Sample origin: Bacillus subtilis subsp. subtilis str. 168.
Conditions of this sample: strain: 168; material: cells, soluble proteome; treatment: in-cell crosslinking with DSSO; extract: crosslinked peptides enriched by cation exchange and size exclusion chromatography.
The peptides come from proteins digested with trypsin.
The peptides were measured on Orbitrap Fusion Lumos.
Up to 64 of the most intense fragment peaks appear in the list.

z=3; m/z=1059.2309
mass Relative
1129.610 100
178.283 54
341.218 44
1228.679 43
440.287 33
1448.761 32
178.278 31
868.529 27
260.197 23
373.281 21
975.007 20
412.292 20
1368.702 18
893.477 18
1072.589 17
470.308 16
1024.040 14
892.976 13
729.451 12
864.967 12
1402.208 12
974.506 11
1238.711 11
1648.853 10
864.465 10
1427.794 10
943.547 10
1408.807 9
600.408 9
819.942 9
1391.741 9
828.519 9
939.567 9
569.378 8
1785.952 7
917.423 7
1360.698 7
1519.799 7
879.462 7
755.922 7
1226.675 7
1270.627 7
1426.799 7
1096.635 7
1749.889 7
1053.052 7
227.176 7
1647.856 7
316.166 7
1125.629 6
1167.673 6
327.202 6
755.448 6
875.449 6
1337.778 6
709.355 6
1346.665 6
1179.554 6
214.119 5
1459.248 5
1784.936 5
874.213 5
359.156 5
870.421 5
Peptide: ILNVPFAIADATSLTEAGYVGEDVENILLK
ID confidence: 99%
Modified residues: none
Chemical formula: C144H231N33O47
Mass error: +0.3 ppm
Share of listed intensity explained: 61%
Source protein: ATP-dependent Clp protease ATP-binding subunit ClpX (clpX, P50866)
Residues: 132-161
Protein's organism: Bacillus subtilis
Observed mass: 3174.671 Da
Residues whose order the peaks leave open: P5-A7, D10-A11, S13-L14, N26-I27, L29-K30
Peak identities:
* 214.119 = int. NV
* 227.176 = b2
* 260.197 = y2
* 316.166 = int. PFA
* 327.202 = int. LNV
* 341.218 = b3
* 359.156 = int. ADAT
* 373.281 = y3
* 412.292 = a4
* 440.287 = b4
* 600.408 = y5
* 729.451 = y6
* 755.448 = b7
* 828.519 = y7
* 868.529 = b8
* 875.449 = y16^2
* 939.567 = b9
* 943.547 = y8
* 1072.589 = y9
* 1125.629 = b11
* 1129.610 = y10
* 1226.675 = b12
* 1228.679 = y11
* 1368.702 = y26^2
* 1391.741 = y12
* 1426.799 = b14
* 1427.794 = b14 iso1
* 1448.761 = y13
* 1519.799 = y14
* 1648.853 = y15
* 1749.889 = y16
* 1784.936 = b18
* 1785.952 = b18 iso1